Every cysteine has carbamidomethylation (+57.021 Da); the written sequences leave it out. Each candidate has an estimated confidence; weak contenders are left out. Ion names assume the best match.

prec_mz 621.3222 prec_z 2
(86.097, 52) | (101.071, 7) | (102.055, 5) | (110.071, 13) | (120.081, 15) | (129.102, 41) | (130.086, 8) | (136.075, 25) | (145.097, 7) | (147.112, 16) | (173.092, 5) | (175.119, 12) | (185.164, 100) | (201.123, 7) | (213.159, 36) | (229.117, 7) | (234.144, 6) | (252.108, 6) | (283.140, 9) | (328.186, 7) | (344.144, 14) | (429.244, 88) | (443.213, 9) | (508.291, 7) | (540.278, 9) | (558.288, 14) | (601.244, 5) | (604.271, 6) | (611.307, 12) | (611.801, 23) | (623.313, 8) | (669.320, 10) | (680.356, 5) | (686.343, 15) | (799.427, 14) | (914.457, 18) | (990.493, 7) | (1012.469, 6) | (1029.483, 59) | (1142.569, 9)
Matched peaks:
86.10  immonium L/I
101.07  immonium Q
102.06  immonium E
129.10  y(1)-H2O
130.09  y(1)-NH3
147.11  y(1)
185.16  a(2)
201.12  LD-CO internal
213.16  b(2)
229.12  LD internal
283.14  PGQ internal
328.19  b(3)
344.14  LDD internal
429.24  y(4)
443.21  b(4)
540.28  y(5)-H2O
558.29  y(5)
669.32  y(6)-NH3
686.34  y(6)
799.43  y(7)
914.46  y(8)
1029.48  y(9)
1142.57  y(10)
Best hit: VLDDLQEPGQK
Estimated confidence: very high, 99%
Chemical formula: C53H88N14O20
Monoisotopic mass: 1240.6299 Da
Cleavages seen: 8 of 10
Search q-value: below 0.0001
Order taken from the database: P8-Q10

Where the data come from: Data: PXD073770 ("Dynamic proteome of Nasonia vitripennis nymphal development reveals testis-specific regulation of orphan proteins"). The sample material stems from Nasonia vitripennis. The peptides result from digestion with trypsin. Note that the instrument was Q Exactive HF.